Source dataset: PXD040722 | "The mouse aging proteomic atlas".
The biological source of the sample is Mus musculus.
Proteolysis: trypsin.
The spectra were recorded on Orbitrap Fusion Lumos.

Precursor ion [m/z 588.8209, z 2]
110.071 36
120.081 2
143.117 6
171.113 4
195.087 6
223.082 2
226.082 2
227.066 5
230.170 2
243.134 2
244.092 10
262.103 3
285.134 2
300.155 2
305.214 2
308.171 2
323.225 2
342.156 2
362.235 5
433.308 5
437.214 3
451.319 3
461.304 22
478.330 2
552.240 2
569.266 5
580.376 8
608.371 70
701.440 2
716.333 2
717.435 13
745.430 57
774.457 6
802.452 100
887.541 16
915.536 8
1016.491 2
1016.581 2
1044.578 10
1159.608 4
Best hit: [+304.2071]-GVFHGIEN
Estimated confidence: high, 99%
Elemental formula: C47[13C]7H82N12[15N]2O15 | Monoisotopic mass: 1175.6260 Da | Bonds covered: 7 of 7 | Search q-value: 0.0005 | Protein's organism: Mus musculus
Annotated peaks: y2 = 262.103, y5 = 569.266, y5++ = 285.134, y6 = 716.333, b1 = 362.235, b2 = 461.304, b3 = 608.371, b4 = 745.430, b5 = 802.452, b6 = 915.536, b7 = 1044.578, y2-H2O = 244.092, y5-NH3 = 552.240, a2 = 433.308, a3 = 580.376, a4 = 717.435, a5 = 774.457, a6 = 887.541, a7 = 1016.581, int. GI-CO = 143.117, int. GI = 171.113, int. HG = 195.087, int. IE = 243.134, int. GIE = 300.155, int. HGI = 308.171, int. FHG = 342.156, int. HGIE = 437.214, H immonium = 110.071, F immonium = 120.081, intact tag = 305.214